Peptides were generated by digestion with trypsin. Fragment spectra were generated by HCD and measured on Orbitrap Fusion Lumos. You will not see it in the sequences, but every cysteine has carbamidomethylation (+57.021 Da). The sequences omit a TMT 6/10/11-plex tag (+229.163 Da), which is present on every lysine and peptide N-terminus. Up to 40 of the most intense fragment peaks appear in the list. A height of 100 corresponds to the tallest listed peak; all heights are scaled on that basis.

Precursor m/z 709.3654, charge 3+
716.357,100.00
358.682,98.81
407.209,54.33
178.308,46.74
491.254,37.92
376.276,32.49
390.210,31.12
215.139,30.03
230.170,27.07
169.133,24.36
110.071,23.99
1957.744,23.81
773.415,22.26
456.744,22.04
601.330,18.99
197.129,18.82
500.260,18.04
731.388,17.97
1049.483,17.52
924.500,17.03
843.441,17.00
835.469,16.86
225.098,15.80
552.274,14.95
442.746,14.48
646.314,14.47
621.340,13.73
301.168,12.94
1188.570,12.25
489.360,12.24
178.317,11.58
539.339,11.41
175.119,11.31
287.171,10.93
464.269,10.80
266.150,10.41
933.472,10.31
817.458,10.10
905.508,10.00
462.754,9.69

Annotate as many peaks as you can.
- imm. H, 110.07
- y_2-H2O, 197.13
- y_2, 215.14
- SH internal, 225.10
- whole tag, 230.17
- b_3^2, 301.17
- b_4^2, 358.68
- b_5^2, 407.21
- b_6^2, 456.74
- b_2, 464.27
- b_7-H2O^2, 491.25
- b_7^2, 500.26
- b_3, 601.33
- y_6-H2O, 621.34
- b_9^2, 646.31
- b_4, 716.36
- y_8-H2O, 817.46
- y_8, 835.47

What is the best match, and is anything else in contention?
FSHDPVSYEPVISHSPV
Match confidence: firm

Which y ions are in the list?
y2 and y8.

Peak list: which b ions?
b2, b3, b4, b5, b6, b7 and b9.